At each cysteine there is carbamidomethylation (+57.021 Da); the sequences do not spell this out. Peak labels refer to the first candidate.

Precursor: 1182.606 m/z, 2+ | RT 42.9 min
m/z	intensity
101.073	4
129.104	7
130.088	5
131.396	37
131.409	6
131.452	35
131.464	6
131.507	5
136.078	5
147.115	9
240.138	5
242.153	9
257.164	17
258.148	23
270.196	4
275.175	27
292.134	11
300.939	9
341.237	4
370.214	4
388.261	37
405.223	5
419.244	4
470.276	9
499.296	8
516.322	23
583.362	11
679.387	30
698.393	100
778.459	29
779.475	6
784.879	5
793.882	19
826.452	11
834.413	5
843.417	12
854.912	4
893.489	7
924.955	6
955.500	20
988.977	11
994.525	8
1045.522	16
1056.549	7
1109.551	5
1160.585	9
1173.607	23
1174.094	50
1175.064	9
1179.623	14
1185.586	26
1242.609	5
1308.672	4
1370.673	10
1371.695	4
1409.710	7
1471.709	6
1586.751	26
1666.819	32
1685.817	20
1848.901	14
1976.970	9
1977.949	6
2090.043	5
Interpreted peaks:
Imm-Q	101.073
y1-H2O	129.104
y1-NH3	130.088
Imm-Y	136.078
y1	147.115
int(QL)	242.153
y2-H2O	257.164
y2-NH3	258.148
b2	270.196
y2	275.175
int(YQ)	292.134
b3	341.237
int(QLQ)	370.214
y3	388.261
b4	470.276
y4-NH3	499.296
y4	516.322
b5	583.362
y5	679.387
b6	698.393
y6	778.459
b15-H2O²⁺	784.879
b15²⁺	793.882
b8	826.452
b16-H2O²⁺	834.413
b16²⁺	843.417
y7	893.489
b17²⁺	924.955
b9	955.500
b18²⁺	988.977
y8	994.525
b19²⁺	1045.522
b10	1056.549
b20²⁺	1109.551
prec-H2O²⁺	1173.607
prec-NH3²⁺	1174.094
y10	1179.623
b11	1185.586
b12	1242.609
y11	1308.672
b13	1370.673
y12	1409.710
b14	1471.709
b15	1586.751
y15	1666.819
b16	1685.817
b17	1848.901
b18	1976.970
b19	2090.043
Top hit: RIAEIDGAETEGQTDVYQLQK [0.99]
Modifications: none
Chemical formula: C100H162N28O38
Explained intensity: 83%
Bond coverage: 18 of 20
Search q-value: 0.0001
Species: Brochothrix thermosphacta
Precursor neutral mass: 2363.197 Da

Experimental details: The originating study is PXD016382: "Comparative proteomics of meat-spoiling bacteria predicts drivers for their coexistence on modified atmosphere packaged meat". Recorded for this sample: material: bacterial cells; medium: meat simulation medium; time: exponential growth phase. Enzyme: trypsin. These are HCD spectra acquired on Q Exactive HF-X.